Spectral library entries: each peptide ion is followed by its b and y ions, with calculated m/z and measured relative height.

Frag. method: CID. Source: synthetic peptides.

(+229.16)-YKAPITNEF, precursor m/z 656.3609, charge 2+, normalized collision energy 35
m/z 295.129 (I=20) <y2>,
m/z 345.213 (I=30) <b4(2+)>,
m/z 409.172 (I=20) <y3>,
m/z 452.279 (I=50) <b6(2+)>,
m/z 460.248 (I=20) <y8(2+)>,
m/z 509.300 (I=180) <b7(2+)>,
m/z 510.219 (I=100) <y4>,
m/z 521.328 (I=110) <b2>,
m/z 573.821 (I=999) <b8(2+)>,
m/z 592.366 (I=220) <b3>,
m/z 720.356 (I=170) <y6>,
m/z 791.393 (I=100) <y7>,
m/z 802.502 (I=160) <b5>,
m/z 903.550 (I=90) <b6>,
m/z 1017.593 (I=40) <b7>

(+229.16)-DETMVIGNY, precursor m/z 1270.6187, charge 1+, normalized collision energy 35
m/z 474.240 (I=80) <b2>,
m/z 575.287 (I=160) <b3>,
m/z 706.328 (I=490) <b4>,
m/z 805.396 (I=999) <b5>,
m/z 918.480 (I=959) <b6>,
m/z 975.502 (I=280) <b7>,
m/z 1089.545 (I=440) <b8>

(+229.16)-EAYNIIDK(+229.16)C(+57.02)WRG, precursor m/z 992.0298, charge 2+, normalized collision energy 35
m/z 359.213 (I=60) <b1>,
m/z 418.220 (I=20) <y3>,
m/z 430.250 (I=50) <b2>,
m/z 578.250 (I=20) <y4>,
m/z 593.313 (I=70) <b3>,
m/z 695.877 (I=20) <y9(2+)>,
m/z 703.408 (I=20) <b8(2+)>,
m/z 707.356 (I=130) <b4>,
m/z 777.408 (I=40) <y10(2+)>,
m/z 783.424 (I=30) <b9(2+)>,
m/z 812.927 (I=260) <y11(2+)>,
m/z 820.440 (I=180) <b5>,
m/z 876.463 (I=40) <b10(2+)>,
m/z 933.524 (I=230) <b6>,
m/z 935.508 (I=999) <y5>,
m/z 954.514 (I=190) <b11(2+)>,
m/z 1048.551 (I=749) <b7>,
m/z 1050.535 (I=120) <y6>,
m/z 1163.619 (I=120) <y7>,
m/z 1276.703 (I=40) <y8>,
m/z 1390.746 (I=70) <y9>,
m/z 1405.809 (I=20) <b8>,
m/z 1553.810 (I=60) <y10>,
m/z 1624.847 (I=80) <y11>

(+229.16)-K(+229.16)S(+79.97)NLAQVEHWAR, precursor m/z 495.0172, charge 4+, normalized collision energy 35
m/z 175.119 (I=133) <y1>,
m/z 246.156 (I=67) <y2>,
m/z 285.151 (I=266) <y4(2+)>,
m/z 294.218 (I=133) <b1(2+)>,
m/z 377.717 (I=133) <b2(2+)>,
m/z 399.206 (I=133) <y6(2+)>,
m/z 408.548 (I=67) <y10(3+)>,
m/z 432.235 (I=732) <y3>,
m/z 434.738 (I=200) <b3(2+)>,
m/z 463.236 (I=866) <y7(2+)>,
m/z 464.214 (I=133) <y11(3+)>,
m/z 515.945 (I=133) <b9(3+)>,
m/z 526.799 (I=533) <b5(2+)>,
m/z 555.296 (I=67) <y9(2+)>,
m/z 569.294 (I=799) <y4>,
m/z 577.971 (I=67) <b10(3+)>,
m/z 590.828 (I=999) <b6(2+)>,
m/z 601.650 (I=133) <b11(3+)>,
m/z 612.318 (I=266) <y10(2+)>,
m/z 640.362 (I=400) <b7(2+)>,
m/z 695.817 (I=67) <y11(2+)>,
m/z 698.337 (I=333) <y5>,
m/z 704.884 (I=333) <b8(2+)>,
m/z 797.405 (I=133) <y6>

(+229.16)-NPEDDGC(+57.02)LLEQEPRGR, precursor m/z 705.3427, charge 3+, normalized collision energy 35
m/z 232.140 (I=20) <y2>,
m/z 243.151 (I=250) <y4(2+)>,
m/z 344.213 (I=200) <b1>,
m/z 371.701 (I=100) <y6(2+)>,
m/z 436.223 (I=20) <y7(2+)>,
m/z 441.266 (I=10) <b2>,
m/z 485.294 (I=120) <y4>,
m/z 492.765 (I=20) <y8(2+)>,
m/z 549.307 (I=40) <y9(2+)>,
m/z 570.308 (I=100) <b3>,
m/z 614.337 (I=30) <y5>,
m/z 629.322 (I=20) <y10(2+)>,
m/z 657.833 (I=999) <y11(2+)>,
m/z 685.335 (I=410) <b4>,
m/z 715.346 (I=240) <y12(2+)>,
m/z 742.395 (I=50) <y6>,
m/z 772.860 (I=130) <y13(2+)>,
m/z 800.362 (I=460) <b5>,
m/z 837.381 (I=30) <y14(2+)>,
m/z 857.384 (I=40) <b6>,
m/z 871.438 (I=40) <y7>,
m/z 885.907 (I=559) <y15(2+)>,
m/z 941.944 (I=100) <b14(2+)>,
m/z 970.455 (I=90) <b15(2+)>,
m/z 984.522 (I=30) <y8>,
m/z 1017.414 (I=110) <b7>,
m/z 1097.606 (I=10) <y9>,
m/z 1130.499 (I=90) <b8>,
m/z 1243.583 (I=50) <b9>,
m/z 1314.658 (I=10) <y11>,
m/z 1372.625 (I=70) <b10>,
m/z 1629.726 (I=100) <b12>